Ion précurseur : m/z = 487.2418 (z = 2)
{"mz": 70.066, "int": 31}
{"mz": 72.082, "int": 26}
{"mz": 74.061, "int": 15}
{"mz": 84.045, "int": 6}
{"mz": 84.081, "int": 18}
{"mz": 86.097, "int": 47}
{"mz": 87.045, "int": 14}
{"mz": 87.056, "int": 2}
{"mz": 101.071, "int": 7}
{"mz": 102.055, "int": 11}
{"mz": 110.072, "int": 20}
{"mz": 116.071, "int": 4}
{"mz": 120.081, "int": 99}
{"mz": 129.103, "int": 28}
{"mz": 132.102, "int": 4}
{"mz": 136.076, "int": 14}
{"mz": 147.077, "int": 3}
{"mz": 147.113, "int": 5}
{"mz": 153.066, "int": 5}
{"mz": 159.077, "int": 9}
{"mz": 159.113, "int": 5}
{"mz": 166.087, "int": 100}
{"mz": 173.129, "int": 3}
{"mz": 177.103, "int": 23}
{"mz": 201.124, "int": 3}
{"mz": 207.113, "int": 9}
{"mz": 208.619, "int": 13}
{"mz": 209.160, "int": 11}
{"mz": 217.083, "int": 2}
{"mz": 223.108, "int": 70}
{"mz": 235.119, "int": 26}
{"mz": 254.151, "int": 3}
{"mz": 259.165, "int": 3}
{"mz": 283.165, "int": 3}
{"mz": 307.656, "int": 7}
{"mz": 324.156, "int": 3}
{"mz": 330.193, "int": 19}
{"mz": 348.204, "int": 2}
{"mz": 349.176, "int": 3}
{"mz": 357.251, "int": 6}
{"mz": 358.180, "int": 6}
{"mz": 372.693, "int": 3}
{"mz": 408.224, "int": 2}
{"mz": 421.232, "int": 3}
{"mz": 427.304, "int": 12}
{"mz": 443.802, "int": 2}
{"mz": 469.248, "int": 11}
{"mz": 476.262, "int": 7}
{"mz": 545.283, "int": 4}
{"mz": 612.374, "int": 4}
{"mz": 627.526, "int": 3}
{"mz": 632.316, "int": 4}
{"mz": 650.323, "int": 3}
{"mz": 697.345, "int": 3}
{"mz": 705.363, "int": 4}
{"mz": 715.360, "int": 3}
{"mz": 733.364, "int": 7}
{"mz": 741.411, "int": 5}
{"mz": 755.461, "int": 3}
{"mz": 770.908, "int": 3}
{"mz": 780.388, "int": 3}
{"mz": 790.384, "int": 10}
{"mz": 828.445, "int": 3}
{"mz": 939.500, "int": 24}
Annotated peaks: 166.09 -> y1, 223.11 -> y2, 324.16 -> y3, 235.12 -> b2, 348.20 -> b3, 476.26 -> b4, 650.32 -> b6, 330.19 -> b3-18, 545.28 -> b5-18, 632.32 -> b6-18, 733.36 -> b7-18, 790.38 -> b8-18, 159.08 -> internal-TG, 70.07 -> immonium P, 74.06 -> immonium T, 84.05 -> immonium Q-17, 86.10 -> immonium L/I, 101.07 -> immonium Q, 110.07 -> immonium H, 120.08 -> immonium F
Best hit: HPLQSSTGF
Est. probability: 99%
Other contenders: none found
Calculated mass: 972.4665 Da
Precursor mass error: +2.6 ppm
Intensity explained: 60%
Backbone bonds with an ion: 6 of 8
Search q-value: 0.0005
Protein: Transmembrane protein 131 (TMEM131, Q92545)
Organism: Homo sapiens
Measured neutral mass: 972.469 Da
Order not fixed by the main ion series: H1-P2

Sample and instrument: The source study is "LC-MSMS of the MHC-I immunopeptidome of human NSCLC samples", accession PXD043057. Source species: Homo sapiens. Conditions of this sample: material: lung tumor tissue; clinical group: non-small cell lung carcinoma; extract: MHC class I immunoprecipitation (W6/32), eluted peptides. Proteolytic digestion was not part of the sample preparation. Acquisition instrument: orbitrap.